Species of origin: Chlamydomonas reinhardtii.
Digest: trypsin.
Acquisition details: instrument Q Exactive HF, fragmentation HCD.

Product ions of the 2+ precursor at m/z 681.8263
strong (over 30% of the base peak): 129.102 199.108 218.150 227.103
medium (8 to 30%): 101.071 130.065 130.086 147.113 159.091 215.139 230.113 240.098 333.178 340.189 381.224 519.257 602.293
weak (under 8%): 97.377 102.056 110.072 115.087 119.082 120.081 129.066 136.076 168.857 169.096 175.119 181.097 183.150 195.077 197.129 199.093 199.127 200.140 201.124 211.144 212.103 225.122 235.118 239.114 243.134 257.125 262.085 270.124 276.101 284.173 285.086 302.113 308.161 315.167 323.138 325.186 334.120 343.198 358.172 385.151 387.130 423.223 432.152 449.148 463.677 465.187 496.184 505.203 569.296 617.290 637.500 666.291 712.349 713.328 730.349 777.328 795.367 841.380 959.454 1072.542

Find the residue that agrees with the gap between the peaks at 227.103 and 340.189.
The separation is 113.086, consistent with leucine or isoleucine (L/I) at residue mass 113.084.

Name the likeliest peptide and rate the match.
PELTQQM[+15.9949]WDAK
How sure: 99%

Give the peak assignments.
147.113: y1 +K, 218.150: y2 +A, 333.178: y3 +D, 519.257: y4 +W, 666.291: y5 +M[+15.9949], 227.103: b2 +PE, 340.189: b3 +L, 569.296: b5 +TQ, 129.102: y1-H2O, 130.086: y1-NH3, 200.140: y2-H2O, 201.124: y2-NH3, 315.167: y3-H2O, 602.293: y5-CH4SO, 730.349: y6-CH4SO, 777.328: y6-NH3, 959.454: y8-CH4SO, 1072.542: y9-CH4SO, 423.223: b4-H2O, 199.108: a2, 197.129: internal LT-H2O, 212.103: internal TQ-H2O, 215.139: internal LT, 225.122: internal EL-H2O, 230.113: internal TQ, 243.134: internal EL, 257.125: internal QQ, 276.101: internal QM[+15.9949], 302.113: internal WD, 325.186: internal LTQ-H2O, 334.120: internal M[+15.9949]W, 343.198: internal LTQ, 358.172: internal TQQ, 449.148: internal M[+15.9949]WD, 101.071: imm Q, 102.056: imm E, 159.091: imm W